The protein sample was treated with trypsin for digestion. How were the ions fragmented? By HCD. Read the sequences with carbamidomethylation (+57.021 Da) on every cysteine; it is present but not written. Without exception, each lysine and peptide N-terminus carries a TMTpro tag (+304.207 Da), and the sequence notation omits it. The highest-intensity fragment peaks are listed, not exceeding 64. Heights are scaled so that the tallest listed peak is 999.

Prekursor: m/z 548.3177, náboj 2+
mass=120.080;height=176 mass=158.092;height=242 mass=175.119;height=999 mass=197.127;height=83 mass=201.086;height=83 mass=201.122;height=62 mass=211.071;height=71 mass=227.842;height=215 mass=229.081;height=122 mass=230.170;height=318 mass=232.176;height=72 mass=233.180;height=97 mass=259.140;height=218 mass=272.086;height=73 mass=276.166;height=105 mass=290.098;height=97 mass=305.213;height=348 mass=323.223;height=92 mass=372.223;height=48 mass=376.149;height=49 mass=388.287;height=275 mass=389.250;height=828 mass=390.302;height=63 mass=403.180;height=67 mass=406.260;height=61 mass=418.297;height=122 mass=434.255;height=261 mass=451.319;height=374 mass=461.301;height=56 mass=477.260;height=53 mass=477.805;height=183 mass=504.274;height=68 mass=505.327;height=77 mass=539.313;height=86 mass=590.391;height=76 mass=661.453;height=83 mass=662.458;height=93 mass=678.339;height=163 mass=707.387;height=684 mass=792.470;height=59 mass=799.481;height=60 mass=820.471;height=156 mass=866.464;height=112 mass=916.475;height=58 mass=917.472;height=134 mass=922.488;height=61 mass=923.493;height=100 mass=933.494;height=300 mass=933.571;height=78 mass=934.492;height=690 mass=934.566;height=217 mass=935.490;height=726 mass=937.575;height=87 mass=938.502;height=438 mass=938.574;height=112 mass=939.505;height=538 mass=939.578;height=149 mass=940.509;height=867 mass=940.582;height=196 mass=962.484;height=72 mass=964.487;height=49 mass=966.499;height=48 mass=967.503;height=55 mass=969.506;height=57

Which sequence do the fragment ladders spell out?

Charge 2+ and m/z 548.3177 put the neutral mass of the precursor at 1094.621 Da.

y ions, from the C-terminus, starting at water plus a proton (19.018):
y1 175.119: +156.101 = R
y2 276.166: +101.047 = T
y3 389.250: +113.084 = L/I
y4 504.274: +115.024 = D
y6 678.339: +174.065 = possibly S + S
Taking the last y ion from MH+ leaves 417.29 = L/I with the terminal +304.21

Series: b; read from: N-terminus; start: a proton (1.007):
b1 418.297: +417.290 = L/I with the terminal +304.21
b2 505.327: +87.030 = S
b4 707.387: +202.060 = a gap that could be A + M, or D + S
b5 820.471: +113.084 = L/I
Subtract the last b ion from the whole peptide (MH+, less water): 257.15 = a gap that could be R + T

Across the two ladders, b 505.327 to the complement of y 504.274: 87.03 = S

Calculated mass 1094.626 Da; matched peptide LSSDLTR. The mass differences alone cannot distinguish L from I.

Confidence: 0.90
Other contenders: ISSDLTR (prob. 0.10)
What each peak is (first sequence): 175.119 y1; 389.250 y3; 707.387 b4; 305.213 intact tag; 158.092 y1-NH3; 259.140 y2-NH3; 678.339 y6; 820.471 b5; 418.297 b1; 276.166 y2; 290.098 int SSD; 539.313 precursor-H2O++; 505.327 b2; 272.086 int SSD-H2O; 504.274 y4; 403.180 int SSDL; 390.302 a1; 792.470 a5; 372.223 y3-NH3